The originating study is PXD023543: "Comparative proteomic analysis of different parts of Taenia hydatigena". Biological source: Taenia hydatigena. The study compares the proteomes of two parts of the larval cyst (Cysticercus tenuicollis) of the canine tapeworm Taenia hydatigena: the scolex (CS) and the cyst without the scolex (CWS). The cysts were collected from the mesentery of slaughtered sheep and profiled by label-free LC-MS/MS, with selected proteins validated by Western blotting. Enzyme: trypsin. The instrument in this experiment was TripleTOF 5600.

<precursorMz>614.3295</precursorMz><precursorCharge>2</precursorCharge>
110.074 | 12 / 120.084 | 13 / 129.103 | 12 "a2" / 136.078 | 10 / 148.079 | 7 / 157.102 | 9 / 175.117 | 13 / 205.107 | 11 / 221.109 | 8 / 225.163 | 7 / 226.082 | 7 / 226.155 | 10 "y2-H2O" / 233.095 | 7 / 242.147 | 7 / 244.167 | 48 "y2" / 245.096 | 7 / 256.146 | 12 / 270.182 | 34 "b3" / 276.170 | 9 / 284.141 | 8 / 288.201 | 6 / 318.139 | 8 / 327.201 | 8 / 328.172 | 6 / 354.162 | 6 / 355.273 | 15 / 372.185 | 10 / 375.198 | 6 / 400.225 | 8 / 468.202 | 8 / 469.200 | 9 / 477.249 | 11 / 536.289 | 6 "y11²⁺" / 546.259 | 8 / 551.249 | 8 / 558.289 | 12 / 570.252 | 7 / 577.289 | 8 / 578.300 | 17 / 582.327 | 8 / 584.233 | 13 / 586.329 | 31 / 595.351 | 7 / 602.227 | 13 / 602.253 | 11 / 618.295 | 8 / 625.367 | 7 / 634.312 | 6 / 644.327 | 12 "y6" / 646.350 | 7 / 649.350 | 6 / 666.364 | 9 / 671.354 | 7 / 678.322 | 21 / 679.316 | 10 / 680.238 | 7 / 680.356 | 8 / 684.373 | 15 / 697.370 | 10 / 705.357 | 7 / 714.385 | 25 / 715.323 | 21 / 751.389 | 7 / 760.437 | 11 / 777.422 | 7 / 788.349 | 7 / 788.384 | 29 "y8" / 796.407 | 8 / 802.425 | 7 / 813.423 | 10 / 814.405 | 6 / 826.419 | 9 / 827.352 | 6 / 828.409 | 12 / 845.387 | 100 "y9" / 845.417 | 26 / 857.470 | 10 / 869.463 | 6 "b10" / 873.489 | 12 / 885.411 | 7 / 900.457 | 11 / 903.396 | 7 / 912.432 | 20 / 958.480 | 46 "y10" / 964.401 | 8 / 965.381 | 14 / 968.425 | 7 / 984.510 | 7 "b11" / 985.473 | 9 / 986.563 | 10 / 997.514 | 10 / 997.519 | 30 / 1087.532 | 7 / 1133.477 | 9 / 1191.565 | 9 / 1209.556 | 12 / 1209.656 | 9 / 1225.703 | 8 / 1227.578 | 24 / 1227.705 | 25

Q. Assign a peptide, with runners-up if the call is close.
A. VGIIGGSGLDDPK (99%)

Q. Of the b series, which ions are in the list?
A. b3, b10 and b11.